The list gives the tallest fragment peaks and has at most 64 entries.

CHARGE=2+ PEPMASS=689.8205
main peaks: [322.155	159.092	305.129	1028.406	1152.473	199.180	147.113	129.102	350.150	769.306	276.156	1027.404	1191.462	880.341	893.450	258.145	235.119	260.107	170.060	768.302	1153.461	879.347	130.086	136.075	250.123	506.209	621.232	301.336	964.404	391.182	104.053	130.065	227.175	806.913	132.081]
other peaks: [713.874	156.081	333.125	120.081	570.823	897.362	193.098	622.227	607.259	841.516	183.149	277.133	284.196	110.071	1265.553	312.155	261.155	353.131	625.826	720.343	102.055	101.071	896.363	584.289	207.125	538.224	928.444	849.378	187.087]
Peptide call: ILGMDELSEEDK, probability 90%; else ILGMDELSEDEK, probability 5%
Mods: none; Molecular formula: C57H95N13O24S; Calculated monoisotopic mass: 1377.6334 Da; Bonds covered: 9 of 11; Source protein: ATP synthase F(1) complex catalytic subunit beta, mitochondrial (Atp5f1b, P56480); Residues: 440-451; Observed mass: 1377.626 Da; Peptide ends: one end was not made by the enzyme; Order not shown by the fragments: S8-E9, E10-D11
Assigned peaks, assuming the first: y10 at 1152.473 | a2 at 199.180 | y1 at 147.113 | y1-H2O at 129.102 | y1-NH3 at 130.086 | y8 at 964.404 | y3 at 391.182 | immonium M at 104.053 | b2 at 227.175 | y5 at 607.259 | b3 at 284.196 | y11 at 1265.553 | y6 at 720.343 | immonium E at 102.055 | y7 at 849.378

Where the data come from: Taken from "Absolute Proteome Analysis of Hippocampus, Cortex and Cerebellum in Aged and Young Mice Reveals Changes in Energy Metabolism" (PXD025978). This sample is of Mus musculus origin. Sample details: strain: C57BL/10J; extract: SDS lysate, MED FASP LysC and trypsin digest. Digest: trypsin. Fragmentation was carried out by HCD, with Q Exactive HF as the instrument.